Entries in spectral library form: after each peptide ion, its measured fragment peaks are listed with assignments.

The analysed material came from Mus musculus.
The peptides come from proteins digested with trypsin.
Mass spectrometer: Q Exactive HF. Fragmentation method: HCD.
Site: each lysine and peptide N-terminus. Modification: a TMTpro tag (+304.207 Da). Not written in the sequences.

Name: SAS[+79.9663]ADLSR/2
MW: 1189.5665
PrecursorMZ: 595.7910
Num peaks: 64
157.1085 3 y1-H2O
158.0926 17 y1-NH3
175.1192 46 y1
201.1240 5 LS internal
202.1189 4
230.1707 8
233.1809 3
244.1407 3 y2-H2O
245.1250 11 y2-NH3
248.1946 3
262.1512 9 y2
288.1777 5
301.5597 24
301.8784 52
305.2146 7 cleaved tag
321.8420 4
323.2254 3
327.1306 4
336.9069 5
338.9114 3
340.1986 4
341.9024 5
348.2569 4
357.2250 8 y3-H2O
358.2090 4 y3-NH3
375.2219 5
375.2354 100 y3
392.2469 16 b1
417.8238 8
435.8346 3
450.7433 3
451.3203 3
463.2846 4 b2
473.2366 4 y4-NH3
490.2625 5 y4
497.7905 7
515.7999 4
527.2477 3
532.3055 12 b3-H3PO4
537.7979 5
546.8026 32 parent-H3PO4²⁺
555.8080 7
561.2993 6 y5
603.3445 4 b4-H3PO4
701.3586 6 y7-H3PO4
718.3698 49 b5-H3PO4
722.8809 4
722.9145 5
736.3799 13
831.4532 6 b6-H3PO4
863.4337 4
914.4401 7
919.4609 6
920.4536 14
931.4622 16
932.4631 28
934.4706 16
935.4744 27
937.4810 46
949.4729 4
953.4810 3
955.4896 5
962.4694 3
976.9784 2
Probability correct: 99%

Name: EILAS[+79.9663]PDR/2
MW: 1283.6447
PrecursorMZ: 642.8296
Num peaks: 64
136.0620 5
158.0926 10 y1-NH3
167.0818 5
175.1192 100 y1
195.0768 6
210.1238 8
230.1140 6
230.1706 17
233.1806 6
273.1197 6 y2-NH3
274.0923 5
282.1088 7
300.1304 4
300.1958 5
301.5630 27
305.2146 9 cleaved tag
323.2250 9
327.1666 5
348.2573 8
353.1465 7
369.1882 5 y3-H2O
370.1725 11 y3-NH3
372.7025 5
375.1675 5
387.1992 41 y3
392.2471 4
404.2830 4
406.2623 8 a1
431.2334 12
434.2577 50 b1
435.2325 5
435.2747 6
439.1945 15
441.5709 4
451.3206 7
456.2206 10 y4-H3PO4
461.3046 11
510.2314 4
519.3472 8 a2
527.2582 9 y5-H3PO4
547.3417 41 b2
593.8421 50 parent-H3PO4²⁺
602.8472 15
617.3943 7
632.4319 7 a3
640.3420 7 y6-H3PO4
660.4258 41 b3
721.4747 4
731.4619 7 b4
753.4263 18 y7-H3PO4
800.4845 10 b5-H3PO4
957.5134 4
1009.5176 4
1012.5693 6 b7-H3PO4
1013.5338 6
1014.5363 11
1025.5402 19
1026.5433 25
1028.5510 14
1029.5505 21
1030.5566 23
1031.5597 48
1049.5693 7
1050.5692 7
Probability correct: 99%

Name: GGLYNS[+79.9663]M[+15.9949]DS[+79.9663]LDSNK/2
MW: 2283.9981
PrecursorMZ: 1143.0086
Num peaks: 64
136.0760 8 immonium Y
138.0553 52
168.0658 19
175.1194 8
176.1600 7
178.1667 10
181.0976 9
186.0766 9
204.0871 11
230.1706 59
232.1777 17
233.1808 21
274.0926 15
301.5542 13
301.5646 93
305.2146 100 cleaved tag
323.2258 12
334.2412 7 a1
348.2562 12
362.2366 51 b1
388.2885 44
392.2476 8
419.2575 75 b2
451.3205 70 y1
504.3475 63 a3
532.3420 87 b3
548.3742 26
565.3644 27 y2
634.3853 14 y3-H2O
652.3957 93 y3
667.4105 32 a4
695.4062 52 b4
705.3735 7
726.5408 27
726.5724 10
749.4144 10 y4-H2O
767.4208 14 y4
768.4247 17
809.4479 51 b5
826.4745 7
878.4707 21 b6-H3PO4
880.5046 9 y5
905.4544 7
949.5293 16 y6-H3PO4
956.7231 7
961.5058 10
1005.0218 14
1013.5322 26
1022.5380 26
1045.5317 8
1047.5212 7
1076.5327 11
1077.5359 23
1094.5375 9
1148.5941 7
1217.6162 8
1374.6682 19
1575.7413 9
1846.8956 7
1847.9039 13
1851.9081 7
1864.9231 9
1869.9371 8
1870.9355 15
Probability correct: 99%

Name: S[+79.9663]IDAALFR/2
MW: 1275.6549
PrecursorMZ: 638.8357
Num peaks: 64
120.0812 13 immonium F
157.1087 3 y1-H2O
158.0927 10 y1-NH3
175.1193 36 y1
190.0979 11
212.1388 3
230.1710 6
233.1654 5 LF-CO internal
248.1941 8
256.1660 6 AAL internal
258.1086 4 DAA internal
261.1601 4 LF internal
301.5651 10
305.1613 18 y2-NH3
305.2148 4 cleaved tag
322.1877 6 y2
337.1960 4
355.1608 6
374.2364 12
392.2473 3
418.2452 7 y3-NH3
426.1979 7
435.2725 3 y3
440.2143 3
459.3257 3
487.3204 5 b2-H3PO4
497.2353 8
506.3094 6 y4
560.3212 3 y5-NH3
577.3466 100 y5
589.8472 25 parent-H3PO4²⁺
598.8526 23
602.3478 20 b3-H3PO4
620.3586 10
657.3364 3
673.3852 10 b4-H3PO4
675.3461 3 y6-NH3
691.3951 3
692.3735 6 y6
716.4279 4
744.4222 22 b5-H3PO4
762.4330 6
771.3643 3 b4
805.4586 5 y7
857.5065 6 b6-H3PO4
874.4803 4
875.5197 4
929.4946 3
931.5004 8
949.5217 3
1000.5254 3
1001.5279 5
1003.5390 3
1004.5326 3
1005.5433 3
1006.5446 9
1017.5511 6
1018.5518 16
1021.5613 16
1023.5695 28
1036.5612 5
1037.5631 5
1039.5707 7
1041.5809 9
Probability correct: 99%